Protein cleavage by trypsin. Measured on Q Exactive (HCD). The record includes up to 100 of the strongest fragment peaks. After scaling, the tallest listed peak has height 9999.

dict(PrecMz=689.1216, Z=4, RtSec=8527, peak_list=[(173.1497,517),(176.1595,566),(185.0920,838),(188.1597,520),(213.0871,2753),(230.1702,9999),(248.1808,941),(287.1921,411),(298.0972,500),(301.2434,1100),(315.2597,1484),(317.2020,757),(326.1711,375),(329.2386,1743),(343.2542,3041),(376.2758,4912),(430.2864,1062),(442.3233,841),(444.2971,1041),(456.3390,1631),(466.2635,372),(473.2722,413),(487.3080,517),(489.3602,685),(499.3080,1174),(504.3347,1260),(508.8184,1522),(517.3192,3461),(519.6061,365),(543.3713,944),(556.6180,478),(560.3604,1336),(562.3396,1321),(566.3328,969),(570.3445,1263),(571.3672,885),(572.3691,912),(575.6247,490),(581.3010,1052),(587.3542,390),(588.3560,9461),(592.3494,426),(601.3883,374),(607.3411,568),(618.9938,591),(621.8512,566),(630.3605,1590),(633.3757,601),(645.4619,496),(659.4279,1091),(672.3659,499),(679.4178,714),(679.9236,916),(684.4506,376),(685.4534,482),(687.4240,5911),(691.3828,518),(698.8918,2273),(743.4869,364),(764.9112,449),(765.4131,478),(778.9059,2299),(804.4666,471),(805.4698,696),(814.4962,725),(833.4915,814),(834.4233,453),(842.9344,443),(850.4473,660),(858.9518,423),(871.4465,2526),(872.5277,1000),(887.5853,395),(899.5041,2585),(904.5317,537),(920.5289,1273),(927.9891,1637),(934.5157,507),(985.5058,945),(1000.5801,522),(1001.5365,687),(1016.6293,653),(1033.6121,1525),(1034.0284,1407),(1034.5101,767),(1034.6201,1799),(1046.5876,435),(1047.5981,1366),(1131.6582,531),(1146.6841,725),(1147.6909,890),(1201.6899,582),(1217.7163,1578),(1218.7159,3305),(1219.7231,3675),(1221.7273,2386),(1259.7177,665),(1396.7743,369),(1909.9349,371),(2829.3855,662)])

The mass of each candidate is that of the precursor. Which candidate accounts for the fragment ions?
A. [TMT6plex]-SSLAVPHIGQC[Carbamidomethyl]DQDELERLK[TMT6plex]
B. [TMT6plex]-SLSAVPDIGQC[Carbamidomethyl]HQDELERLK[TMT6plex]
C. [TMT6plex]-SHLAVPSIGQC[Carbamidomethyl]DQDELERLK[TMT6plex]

B ([TMT6plex]-SLSAVPDIGQC[Carbamidomethyl]HQDELERLK[TMT6plex]).

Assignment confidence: 99%
Identified fragments:
* 185.0920 = internal PD-CO
* 213.0871 = internal PD
* 230.1702 = tag ion
* 298.0972 = internal C[Carbamidomethyl]H
* 317.2020 = b1
* 326.1711 = internal PDI
* 376.2758 = y1
* 430.2864 = b2
* 444.2971 = y5 2+
* 466.2635 = y9 3+
* 489.3602 = y2
* 499.3080 = b3-H2O
* 508.8184 = y6 2+
* 517.3192 = b3
* 519.6061 = y10 3+
* 560.3604 = a4
* 566.3328 = y7 2+
* 570.3445 = b4-H2O
* 581.3010 = y12 3+
* 588.3560 = b4
* 618.9938 = y13 3+
* 621.8512 = y8-NH3 2+
* 630.3605 = y8 2+
* 645.4619 = y3
* 659.4279 = a5
* 687.4240 = b5
* 698.8918 = y9 2+
* 778.9059 = y10 2+
* 834.4233 = y11-NH3 2+
* 842.9344 = y11 2+
* 871.4465 = y12 2+
* 887.5853 = y5
* 899.5041 = b7
* 927.9891 = y13 2+
* 985.5058 = y14 2+
* 1016.6293 = y6
* 1034.0284 = y15 2+
* 1131.6582 = y7
* 1259.7177 = y8
* 1396.7743 = y9
Likely interfering peptide: [TMT6plex]-IISSIEQK[TMT6plex], 2+, precursor 688.43. Ions: b2 456.3390, y2 504.3347, b3 543.3713, y3 633.3757, b5 743.4869, y5 833.4915, b6 872.5277, y6 920.5289, y7 1033.6121